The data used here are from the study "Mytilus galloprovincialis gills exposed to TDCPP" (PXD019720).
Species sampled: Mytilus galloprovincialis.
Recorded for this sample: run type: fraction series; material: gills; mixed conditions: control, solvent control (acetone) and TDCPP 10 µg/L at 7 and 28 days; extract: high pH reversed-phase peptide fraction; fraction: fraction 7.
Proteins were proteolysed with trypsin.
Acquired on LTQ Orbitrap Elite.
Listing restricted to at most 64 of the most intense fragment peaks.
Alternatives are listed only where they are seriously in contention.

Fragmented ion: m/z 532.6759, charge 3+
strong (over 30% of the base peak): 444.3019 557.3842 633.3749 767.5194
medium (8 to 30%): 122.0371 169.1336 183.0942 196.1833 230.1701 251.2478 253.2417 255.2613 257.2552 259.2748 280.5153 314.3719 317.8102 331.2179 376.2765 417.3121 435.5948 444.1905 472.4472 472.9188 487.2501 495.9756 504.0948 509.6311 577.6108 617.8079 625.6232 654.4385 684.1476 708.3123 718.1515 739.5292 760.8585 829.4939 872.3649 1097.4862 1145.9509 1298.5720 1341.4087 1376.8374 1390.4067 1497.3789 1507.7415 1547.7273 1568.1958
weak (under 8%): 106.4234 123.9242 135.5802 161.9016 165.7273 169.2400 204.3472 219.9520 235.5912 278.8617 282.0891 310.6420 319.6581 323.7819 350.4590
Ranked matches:
#1 [TMT6plex]-TLLPLPVGAEK[TMT6plex] (confidence 99%)
Mods: a TMT 6/10/11-plex tag on the N-terminus and a TMT 6/10/11-plex tag on K11; Explained intensity: 35%; Stretches of unproven order: P6-V7, G8-E10
Annotated peaks:
* 376.28 = y(1)
* 633.37 = y(4)
* 829.49 = y(6)
* 331.22 = b(1)
* 444.30 = b(2)
* 557.38 = b(3)
* 654.44 = b(4)
* 767.52 = b(5)
* 739.53 = a(5)
* 230.17 = whole tag